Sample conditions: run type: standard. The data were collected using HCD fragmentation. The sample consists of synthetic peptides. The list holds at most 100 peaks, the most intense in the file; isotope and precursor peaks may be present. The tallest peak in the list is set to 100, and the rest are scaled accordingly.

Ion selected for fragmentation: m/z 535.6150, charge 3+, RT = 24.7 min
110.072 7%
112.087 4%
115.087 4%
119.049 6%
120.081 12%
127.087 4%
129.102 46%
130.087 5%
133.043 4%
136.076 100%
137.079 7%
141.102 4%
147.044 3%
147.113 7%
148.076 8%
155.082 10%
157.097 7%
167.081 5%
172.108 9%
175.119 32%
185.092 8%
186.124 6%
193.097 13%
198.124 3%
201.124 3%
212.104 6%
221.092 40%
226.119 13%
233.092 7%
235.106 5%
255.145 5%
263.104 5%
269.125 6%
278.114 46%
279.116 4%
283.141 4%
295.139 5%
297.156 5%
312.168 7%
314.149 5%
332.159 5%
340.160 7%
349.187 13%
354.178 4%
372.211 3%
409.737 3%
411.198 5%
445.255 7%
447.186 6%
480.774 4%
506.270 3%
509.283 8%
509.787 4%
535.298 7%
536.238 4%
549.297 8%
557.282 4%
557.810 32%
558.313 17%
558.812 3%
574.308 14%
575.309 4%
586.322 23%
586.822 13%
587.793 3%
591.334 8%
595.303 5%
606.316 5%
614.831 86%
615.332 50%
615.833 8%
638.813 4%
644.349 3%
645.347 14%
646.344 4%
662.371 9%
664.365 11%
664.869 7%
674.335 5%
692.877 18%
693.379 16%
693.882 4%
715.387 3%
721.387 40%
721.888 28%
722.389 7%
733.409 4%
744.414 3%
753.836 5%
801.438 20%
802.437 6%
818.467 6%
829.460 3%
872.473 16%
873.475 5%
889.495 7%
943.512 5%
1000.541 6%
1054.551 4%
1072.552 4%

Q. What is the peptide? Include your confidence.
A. YGGVGGPGAAGVAPYRR (almost certain)

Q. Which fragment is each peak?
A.
| m/z | ion |
|---|---|
| 175.119 | y1 |
| 591.334 | y4 |
| 662.371 | y5 |
| 818.467 | y7 |
| 409.737 | y7²⁺ |
| 889.495 | y8 |
| 445.255 | y8²⁺ |
| 480.774 | y9²⁺ |
| 509.283 | y10²⁺ |
| 557.810 | y11²⁺ |
| 586.322 | y12²⁺ |
| 614.831 | y13²⁺ |
| 664.365 | y14²⁺ |
| 692.877 | y15²⁺ |
| 721.387 | y16²⁺ |
| 221.092 | b2 |
| 278.114 | b3 |
| 574.308 | y4-NH3 |
| 645.347 | y5-NH3 |
| 744.414 | y6-NH3 |
| 801.438 | y7-NH3 |
| 872.473 | y8-NH3 |
| 943.512 | y9-NH3 |
| 1000.541 | y10-NH3 |
| 549.297 | y11-NH3²⁺ |
| 606.316 | y13-NH3²⁺ |
| 193.097 | a2 |
| 127.087 | GP-CO internal |
| 129.102 | GV-CO internal |
| 155.082 | GP internal |
| 157.097 | GV internal |
| 212.104 | GGP internal |
| 226.119 | PGA internal |
| 269.125 | GGPG internal |
| 283.141 | GPGA internal |
| 297.156 | PGAA internal |
| 332.159 | APY internal |
| 354.178 | PGAAG internal |
| 112.087 | R-NH3 immonium |
| 136.076 | Y immonium |
| 137.079 | Y immonium iso1 |
| 279.116 | b3 iso1 |
| 509.787 | y10²⁺ iso1 |
| 558.313 | y11²⁺ iso1 |
| 558.812 | y11²⁺ iso2 |
| 575.309 | y4-NH3 iso1 |
| 586.822 | y12²⁺ iso1 |
| 615.332 | y13²⁺ iso1 |
| 615.833 | y13²⁺ iso2 |
| 664.869 | y14²⁺ iso1 |
| 693.379 | y15²⁺ iso1 |
| 693.882 | y15²⁺ iso2 |
| 721.888 | y16²⁺ iso1 |
| 722.389 | y16²⁺ iso2 |
| 802.437 | y7-NH3 iso1 |
| 873.475 | y8-NH3 iso1 |